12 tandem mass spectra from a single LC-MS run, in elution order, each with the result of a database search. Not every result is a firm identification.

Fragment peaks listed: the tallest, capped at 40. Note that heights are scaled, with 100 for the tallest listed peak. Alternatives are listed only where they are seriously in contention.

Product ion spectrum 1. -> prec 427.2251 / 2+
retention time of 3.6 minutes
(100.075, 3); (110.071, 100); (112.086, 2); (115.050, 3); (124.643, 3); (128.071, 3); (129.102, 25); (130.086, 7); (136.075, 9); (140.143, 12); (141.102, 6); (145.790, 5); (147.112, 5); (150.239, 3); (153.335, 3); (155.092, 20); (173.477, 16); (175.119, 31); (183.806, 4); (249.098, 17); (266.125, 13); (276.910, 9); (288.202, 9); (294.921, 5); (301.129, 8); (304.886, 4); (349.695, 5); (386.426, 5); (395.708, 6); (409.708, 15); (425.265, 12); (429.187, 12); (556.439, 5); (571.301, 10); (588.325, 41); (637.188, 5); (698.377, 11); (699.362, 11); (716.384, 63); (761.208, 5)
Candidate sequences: none found

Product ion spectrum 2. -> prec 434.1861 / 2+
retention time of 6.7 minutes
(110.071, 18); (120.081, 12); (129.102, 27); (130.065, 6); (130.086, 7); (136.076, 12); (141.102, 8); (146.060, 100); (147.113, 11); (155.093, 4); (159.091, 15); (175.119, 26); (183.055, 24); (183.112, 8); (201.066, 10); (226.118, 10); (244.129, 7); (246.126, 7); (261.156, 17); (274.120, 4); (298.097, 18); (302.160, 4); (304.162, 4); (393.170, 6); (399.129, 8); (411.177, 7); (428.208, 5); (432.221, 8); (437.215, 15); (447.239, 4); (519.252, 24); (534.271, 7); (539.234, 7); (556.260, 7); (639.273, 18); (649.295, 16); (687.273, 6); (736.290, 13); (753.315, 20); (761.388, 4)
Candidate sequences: no peptide assigned

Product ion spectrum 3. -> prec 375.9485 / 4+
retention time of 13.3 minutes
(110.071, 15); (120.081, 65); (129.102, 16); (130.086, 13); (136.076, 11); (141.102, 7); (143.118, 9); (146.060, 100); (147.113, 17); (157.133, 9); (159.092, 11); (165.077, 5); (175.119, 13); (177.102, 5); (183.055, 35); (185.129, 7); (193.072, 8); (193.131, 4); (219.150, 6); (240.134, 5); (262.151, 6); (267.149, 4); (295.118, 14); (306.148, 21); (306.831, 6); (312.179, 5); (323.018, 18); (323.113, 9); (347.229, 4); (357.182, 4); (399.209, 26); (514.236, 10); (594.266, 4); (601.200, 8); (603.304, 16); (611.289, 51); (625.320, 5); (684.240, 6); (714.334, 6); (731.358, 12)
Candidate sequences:
* GK[+114.0429]GIGFSHGNVWK - 0.60
* something else - 0.40
Peak annotations:
(110.071, 15) [H immonium]; (120.081, 65) [F immonium]; (129.102, 16) [y_1-H2O]; (130.086, 13) [y_1-NH3]; (136.076, 11) [unknown]; (141.102, 7) [unknown]; (143.118, 9) [unknown]; (146.060, 100) [unknown]; (147.113, 17) [y_1]; (157.133, 9) [unknown]; (159.092, 11) [W immonium]; (165.077, 5) [unknown]; (175.119, 13) [unknown]; (177.102, 5) [unknown]; (183.055, 35) [unknown]; (185.129, 7) [unknown]; (193.072, 8) [unknown]; (193.131, 4) [unknown]; (219.150, 6) [unknown]; (240.134, 5) [unknown]; (262.151, 6) [unknown]; (267.149, 4) [unknown]; (295.118, 14) [unknown]; (306.148, 21) [unknown]; (306.831, 6) [unknown]; (312.179, 5) [unknown]; (323.018, 18) [unknown]; (323.113, 9) [unknown]; (347.229, 4) [unknown]; (357.182, 4) [b_3]; (399.209, 26) [unknown]; (514.236, 10) [unknown]; (594.266, 4) [unknown]; (601.200, 8) [unknown]; (603.304, 16) [unknown]; (611.289, 51) [unknown]; (625.320, 5) [unknown]; (684.240, 6) [unknown]; (714.334, 6) [unknown]; (731.358, 12) [unknown]

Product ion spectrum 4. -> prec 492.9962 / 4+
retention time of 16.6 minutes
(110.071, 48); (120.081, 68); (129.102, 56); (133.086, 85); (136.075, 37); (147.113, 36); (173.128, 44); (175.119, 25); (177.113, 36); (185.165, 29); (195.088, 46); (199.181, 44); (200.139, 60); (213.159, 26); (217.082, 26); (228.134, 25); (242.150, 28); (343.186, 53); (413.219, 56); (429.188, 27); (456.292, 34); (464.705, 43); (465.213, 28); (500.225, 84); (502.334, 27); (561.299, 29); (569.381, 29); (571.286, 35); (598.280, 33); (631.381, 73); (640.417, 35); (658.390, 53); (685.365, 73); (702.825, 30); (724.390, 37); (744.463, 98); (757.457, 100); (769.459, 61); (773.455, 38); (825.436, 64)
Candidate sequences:
* GHSFSFHGAALTAPQQGQK - 0.90
Elemental formula: C87H129N27O26
Intensity explained: 32%
Bonds covered: 6 of 18
Organism: Mus musculus
Order taken from the database: G1-H2, S3-F4, S5-A9, L11-A13, P14-Q18
Peak annotations:
(110.071, 48) [H immonium]; (120.081, 68) [F immonium]; (129.102, 56) [y_1-H2O]; (133.086, 85) [unknown]; (136.075, 37) [unknown]; (147.113, 36) [y_1]; (173.128, 44) [unknown]; (175.119, 25) [unknown]; (177.113, 36) [unknown]; (185.165, 29) [unknown]; (195.088, 46) [b_2]; (199.181, 44) [unknown]; (200.139, 60) [unknown]; (213.159, 26) [unknown]; (217.082, 26) [unknown]; (228.134, 25) [unknown]; (242.150, 28) [unknown]; (343.186, 53) [y_6++]; (413.219, 56) [unknown]; (429.188, 27) [b_4]; (456.292, 34) [unknown]; (464.705, 43) [b_9++]; (465.213, 28) [unknown]; (500.225, 84) [b_10++]; (502.334, 27) [unknown]; (561.299, 29) [unknown]; (569.381, 29) [unknown]; (571.286, 35) [y_5-NH3]; (598.280, 33) [b_12-H2O++]; (631.381, 73) [unknown]; (640.417, 35) [unknown]; (658.390, 53) [unknown]; (685.365, 73) [y_6]; (702.825, 30) [unknown]; (724.390, 37) [unknown]; (744.463, 98) [unknown]; (757.457, 100) [unknown]; (769.459, 61) [unknown]; (773.455, 38) [unknown]; (825.436, 64) [unknown]

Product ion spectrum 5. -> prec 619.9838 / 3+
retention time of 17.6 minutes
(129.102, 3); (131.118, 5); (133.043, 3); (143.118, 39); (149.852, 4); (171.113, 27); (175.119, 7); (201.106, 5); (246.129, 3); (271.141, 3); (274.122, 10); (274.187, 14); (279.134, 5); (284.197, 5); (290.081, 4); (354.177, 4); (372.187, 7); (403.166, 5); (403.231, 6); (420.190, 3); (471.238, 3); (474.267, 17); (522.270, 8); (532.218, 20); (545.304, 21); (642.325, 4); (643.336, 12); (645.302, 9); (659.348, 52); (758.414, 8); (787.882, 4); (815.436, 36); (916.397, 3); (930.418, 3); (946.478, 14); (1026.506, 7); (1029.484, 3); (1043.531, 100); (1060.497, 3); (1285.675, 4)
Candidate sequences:
* AVLC[+57.0215]EK[+114.0429]PMGVNAAEVR - 0.99
Elemental formula: C77H132N24O25S2
Intensity explained: 93%
Bonds covered: 13 of 15
Organism: Mus musculus
Order taken from the database: A1-V2, C4-E5
Peak annotations:
(129.102, 3) [unknown]; (131.118, 5) [unknown]; (133.043, 3) [C(cam) immonium]; (143.118, 39) [a_2]; (149.852, 4) [unknown]; (171.113, 27) [b_2]; (175.119, 7) [y_1]; (201.106, 5) [unknown]; (246.129, 3) [int. LC[+57.0215]-CO]; (271.141, 3) [int. GVN]; (274.122, 10) [int. LC[+57.0215]]; (274.187, 14) [y_2]; (279.134, 5) [unknown]; (284.197, 5) [b_3]; (290.081, 4) [int. C[+57.0215]E]; (354.177, 4) [int. EK[+114.0429]-H2O]; (372.187, 7) [int. EK[+114.0429]]; (403.166, 5) [int. LC[+57.0215]E]; (403.231, 6) [y_3]; (420.190, 3) [unknown]; (471.238, 3) [int. K[+114.0429]PM]; (474.267, 17) [y_4]; (522.270, 8) [y_10++]; (532.218, 20) [int. C[+57.0215]EK[+114.0429]]; (545.304, 21) [y_5]; (642.325, 4) [y_6-NH3]; (643.336, 12) [y_11++]; (645.302, 9) [int. LC[+57.0215]EK[+114.0429]]; (659.348, 52) [y_6]; (758.414, 8) [y_7]; (787.882, 4) [y_13++]; (815.436, 36) [y_8]; (916.397, 3) [unknown]; (930.418, 3) [unknown]; (946.478, 14) [y_9]; (1026.506, 7) [y_10-NH3]; (1029.484, 3) [unknown]; (1043.531, 100) [y_10]; (1060.497, 3) [unknown]; (1285.675, 4) [y_11]

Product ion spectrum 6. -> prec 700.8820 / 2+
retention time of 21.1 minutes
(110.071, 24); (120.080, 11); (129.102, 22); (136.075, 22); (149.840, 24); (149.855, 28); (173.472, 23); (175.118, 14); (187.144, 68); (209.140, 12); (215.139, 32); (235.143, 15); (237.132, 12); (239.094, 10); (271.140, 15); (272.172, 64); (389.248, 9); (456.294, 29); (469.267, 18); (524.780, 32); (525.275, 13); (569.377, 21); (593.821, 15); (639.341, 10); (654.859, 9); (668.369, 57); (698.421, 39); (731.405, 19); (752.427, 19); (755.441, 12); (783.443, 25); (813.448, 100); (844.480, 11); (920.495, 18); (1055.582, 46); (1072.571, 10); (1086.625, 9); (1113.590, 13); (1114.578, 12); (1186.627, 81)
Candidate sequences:
* TIMK[+114.0429]DEIAIPR - 0.99
Elemental formula: C60H105N17O19S
Intensity explained: 50%
Bonds covered: 8 of 10
Organism: Mus musculus
Order taken from the database: T1-I2, A8-I9
Peak annotations:
(110.071, 24) [unknown]; (120.080, 11) [unknown]; (129.102, 22) [unknown]; (136.075, 22) [unknown]; (149.840, 24) [unknown]; (149.855, 28) [unknown]; (173.472, 23) [unknown]; (175.118, 14) [y_1]; (187.144, 68) [a_2]; (209.140, 12) [unknown]; (215.139, 32) [b_2]; (235.143, 15) [unknown]; (237.132, 12) [unknown]; (239.094, 10) [unknown]; (271.140, 15) [unknown]; (272.172, 64) [y_2]; (389.248, 9) [unknown]; (456.294, 29) [y_4]; (469.267, 18) [unknown]; (524.780, 32) [unknown]; (525.275, 13) [unknown]; (569.377, 21) [y_5]; (593.821, 15) [y_9++]; (639.341, 10) [unknown]; (654.859, 9) [unknown]; (668.369, 57) [unknown]; (698.421, 39) [y_6]; (731.405, 19) [unknown]; (752.427, 19) [unknown]; (755.441, 12) [unknown]; (783.443, 25) [unknown]; (813.448, 100) [y_7]; (844.480, 11) [unknown]; (920.495, 18) [unknown]; (1055.582, 46) [y_8]; (1072.571, 10) [unknown]; (1086.625, 9) [unknown]; (1113.590, 13) [unknown]; (1114.578, 12) [unknown]; (1186.627, 81) [y_9]

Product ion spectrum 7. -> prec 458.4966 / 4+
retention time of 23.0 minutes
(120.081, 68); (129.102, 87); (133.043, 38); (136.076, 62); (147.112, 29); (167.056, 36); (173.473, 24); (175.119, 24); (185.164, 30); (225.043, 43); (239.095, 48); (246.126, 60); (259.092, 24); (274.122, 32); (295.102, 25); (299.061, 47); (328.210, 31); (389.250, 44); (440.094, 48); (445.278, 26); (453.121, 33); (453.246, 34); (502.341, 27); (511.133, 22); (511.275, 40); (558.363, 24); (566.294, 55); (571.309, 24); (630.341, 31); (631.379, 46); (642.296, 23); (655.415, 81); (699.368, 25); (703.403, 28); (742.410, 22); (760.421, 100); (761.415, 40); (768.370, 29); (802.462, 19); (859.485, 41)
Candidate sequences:
* IKEEAQC[+57.0215]LVEELK[+114.0429]K - 0.99
Elemental formula: C78H135N21O27S
Intensity explained: 31%
Bonds covered: 8 of 13
Order taken from the database: I1-A5, C7-L8
Peak annotations:
(120.081, 68) [unknown]; (129.102, 87) [y_1-H2O]; (133.043, 38) [C(cam) immonium]; (136.076, 62) [unknown]; (147.112, 29) [y_1]; (167.056, 36) [unknown]; (173.473, 24) [unknown]; (175.119, 24) [unknown]; (185.164, 30) [unknown]; (225.043, 43) [unknown]; (239.095, 48) [unknown]; (246.126, 60) [unknown]; (259.092, 24) [unknown]; (274.122, 32) [unknown]; (295.102, 25) [unknown]; (299.061, 47) [unknown]; (328.210, 31) [unknown]; (389.250, 44) [y_2]; (440.094, 48) [unknown]; (445.278, 26) [unknown]; (453.121, 33) [unknown]; (453.246, 34) [unknown]; (502.341, 27) [y_3]; (511.133, 22) [unknown]; (511.275, 40) [unknown]; (558.363, 24) [unknown]; (566.294, 55) [unknown]; (571.309, 24) [b_5]; (630.341, 31) [unknown]; (631.379, 46) [y_4]; (642.296, 23) [unknown]; (655.415, 81) [unknown]; (699.368, 25) [b_6]; (703.403, 28) [unknown]; (742.410, 22) [y_5-H2O]; (760.421, 100) [y_5]; (761.415, 40) [unknown]; (768.370, 29) [unknown]; (802.462, 19) [unknown]; (859.485, 41) [y_6]

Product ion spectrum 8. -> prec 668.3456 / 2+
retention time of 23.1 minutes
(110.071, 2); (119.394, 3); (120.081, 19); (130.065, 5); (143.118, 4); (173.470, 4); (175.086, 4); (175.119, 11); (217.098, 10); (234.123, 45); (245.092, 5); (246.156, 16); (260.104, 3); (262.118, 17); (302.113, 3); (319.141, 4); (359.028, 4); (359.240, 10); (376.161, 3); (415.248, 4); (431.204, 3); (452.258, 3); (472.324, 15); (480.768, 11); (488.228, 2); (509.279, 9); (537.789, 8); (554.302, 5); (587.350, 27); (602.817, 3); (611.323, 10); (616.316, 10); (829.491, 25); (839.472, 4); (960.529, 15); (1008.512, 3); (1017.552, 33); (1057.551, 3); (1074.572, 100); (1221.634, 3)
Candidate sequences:
* NFGGMK[+114.0429]DLIAR - 0.99
Elemental formula: C57H94N18O17S
Intensity explained: 86%
Bonds covered: 10 of 10
Organism: Mus musculus
Order taken from the database: none
Peak annotations:
(110.071, 2) [unknown]; (119.394, 3) [unknown]; (120.081, 19) [F immonium]; (130.065, 5) [unknown]; (143.118, 4) [unknown]; (173.470, 4) [unknown]; (175.086, 4) [unknown]; (175.119, 11) [y_1]; (217.098, 10) [unknown]; (234.123, 45) [a_2]; (245.092, 5) [b_2-NH3]; (246.156, 16) [y_2]; (260.104, 3) [unknown]; (262.118, 17) [b_2]; (302.113, 3) [b_3-NH3]; (319.141, 4) [b_3]; (359.028, 4) [unknown]; (359.240, 10) [y_3]; (376.161, 3) [b_4]; (415.248, 4) [y_6++]; (431.204, 3) [int. GMK[+114.0429]]; (452.258, 3) [unknown]; (472.324, 15) [y_4]; (480.768, 11) [y_7++]; (488.228, 2) [int. GGMK[+114.0429]]; (509.279, 9) [y_8++]; (537.789, 8) [y_9++]; (554.302, 5) [unknown]; (587.350, 27) [y_5]; (602.817, 3) [unknown]; (611.323, 10) [y_10++]; (616.316, 10) [unknown]; (829.491, 25) [y_6]; (839.472, 4) [unknown]; (960.529, 15) [y_7]; (1008.512, 3) [unknown]; (1017.552, 33) [y_8]; (1057.551, 3) [y_9-NH3]; (1074.572, 100) [y_9]; (1221.634, 3) [y_10]

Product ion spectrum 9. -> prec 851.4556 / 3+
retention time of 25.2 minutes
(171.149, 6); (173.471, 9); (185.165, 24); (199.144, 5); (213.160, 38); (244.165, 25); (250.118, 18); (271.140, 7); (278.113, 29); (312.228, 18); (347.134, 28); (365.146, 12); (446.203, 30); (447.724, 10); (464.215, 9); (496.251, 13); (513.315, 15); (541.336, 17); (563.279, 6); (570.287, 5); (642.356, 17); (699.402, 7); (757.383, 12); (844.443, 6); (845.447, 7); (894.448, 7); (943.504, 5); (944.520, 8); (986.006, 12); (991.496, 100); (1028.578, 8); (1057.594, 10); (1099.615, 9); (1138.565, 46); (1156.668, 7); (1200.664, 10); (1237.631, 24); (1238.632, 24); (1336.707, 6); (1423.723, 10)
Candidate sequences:
* VIVVGNPANTNC[+57.0215]LTASK[+114.0429]SAPSIPK - 0.90
Elemental formula: C109H186N32O36S
Intensity explained: 28%
Bonds covered: 9 of 23
Organism: Mus musculus
Order taken from the database: V1-I2, V4-N6, P7-L13, S16-K17, S18-A19, P20-I22, P23-K24
Peak annotations:
(171.149, 6) [unknown]; (173.471, 9) [unknown]; (185.165, 24) [a_2]; (199.144, 5) [unknown]; (213.160, 38) [b_2]; (244.165, 25) [y_2]; (250.118, 18) [unknown]; (271.140, 7) [int. VGN]; (278.113, 29) [unknown]; (312.228, 18) [b_3]; (347.134, 28) [unknown]; (365.146, 12) [unknown]; (446.203, 30) [unknown]; (447.724, 10) [unknown]; (464.215, 9) [unknown]; (496.251, 13) [unknown]; (513.315, 15) [unknown]; (541.336, 17) [y_5]; (563.279, 6) [unknown]; (570.287, 5) [unknown]; (642.356, 17) [unknown]; (699.402, 7) [y_7]; (757.383, 12) [unknown]; (844.443, 6) [unknown]; (845.447, 7) [parent-H2O+++]; (894.448, 7) [unknown]; (943.504, 5) [unknown]; (944.520, 8) [unknown]; (986.006, 12) [y_18++]; (991.496, 100) [unknown]; (1028.578, 8) [y_9]; (1057.594, 10) [unknown]; (1099.615, 9) [y_10]; (1138.565, 46) [unknown]; (1156.668, 7) [unknown]; (1200.664, 10) [y_11]; (1237.631, 24) [unknown]; (1238.632, 24) [unknown]; (1336.707, 6) [unknown]; (1423.723, 10) [unknown]
Probably co-isolated: NYSVVFPHDEPLAGR (2+, m/z 850.92): b_2 = 278.11, b_3 = 365.15, b_4 = 464.22, y_5 = 513.32, y_6 = 642.36, y_7 = 757.38, y_8 = 894.45, y_9 = 991.50, y_10 = 1138.57, y_11 = 1237.63, y_12 = 1336.71

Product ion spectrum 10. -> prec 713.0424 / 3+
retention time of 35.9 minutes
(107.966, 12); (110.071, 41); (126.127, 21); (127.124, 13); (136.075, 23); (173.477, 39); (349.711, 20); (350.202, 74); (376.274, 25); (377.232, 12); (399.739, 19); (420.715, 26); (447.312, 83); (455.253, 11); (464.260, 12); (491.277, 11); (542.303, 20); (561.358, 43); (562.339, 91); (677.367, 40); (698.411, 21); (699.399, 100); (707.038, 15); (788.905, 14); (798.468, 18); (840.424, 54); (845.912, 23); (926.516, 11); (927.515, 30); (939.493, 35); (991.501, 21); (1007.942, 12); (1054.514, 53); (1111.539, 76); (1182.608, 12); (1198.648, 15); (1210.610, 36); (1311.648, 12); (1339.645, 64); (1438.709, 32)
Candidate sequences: unknown

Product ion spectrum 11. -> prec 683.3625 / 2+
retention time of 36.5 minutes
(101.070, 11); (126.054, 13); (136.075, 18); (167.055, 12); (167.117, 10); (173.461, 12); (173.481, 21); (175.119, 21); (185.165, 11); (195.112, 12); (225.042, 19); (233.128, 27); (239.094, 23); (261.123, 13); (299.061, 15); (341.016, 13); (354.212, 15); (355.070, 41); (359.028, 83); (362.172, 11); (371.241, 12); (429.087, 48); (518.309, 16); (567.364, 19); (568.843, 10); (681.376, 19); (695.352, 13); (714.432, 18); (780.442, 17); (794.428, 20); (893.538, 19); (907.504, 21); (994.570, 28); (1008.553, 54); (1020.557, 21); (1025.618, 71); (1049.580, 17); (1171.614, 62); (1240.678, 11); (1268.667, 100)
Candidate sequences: no confident match

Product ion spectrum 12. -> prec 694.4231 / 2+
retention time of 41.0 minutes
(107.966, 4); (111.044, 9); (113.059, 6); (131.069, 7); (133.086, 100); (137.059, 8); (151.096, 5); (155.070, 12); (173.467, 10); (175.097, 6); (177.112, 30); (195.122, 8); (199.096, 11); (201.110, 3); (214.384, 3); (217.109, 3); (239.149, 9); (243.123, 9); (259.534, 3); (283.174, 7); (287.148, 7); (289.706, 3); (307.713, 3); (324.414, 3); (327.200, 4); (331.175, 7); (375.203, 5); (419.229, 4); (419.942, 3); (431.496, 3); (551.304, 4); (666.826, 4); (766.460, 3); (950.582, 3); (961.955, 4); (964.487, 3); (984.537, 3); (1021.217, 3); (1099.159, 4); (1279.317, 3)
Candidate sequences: unassigned

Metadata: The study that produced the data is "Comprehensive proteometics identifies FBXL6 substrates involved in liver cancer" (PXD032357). The biological material was derived from Mus musculus. Sample details: material: liver tissue; health: normal tissue. enzyme=trypsin. How were the spectra acquired? On Orbitrap Fusion, using HCD.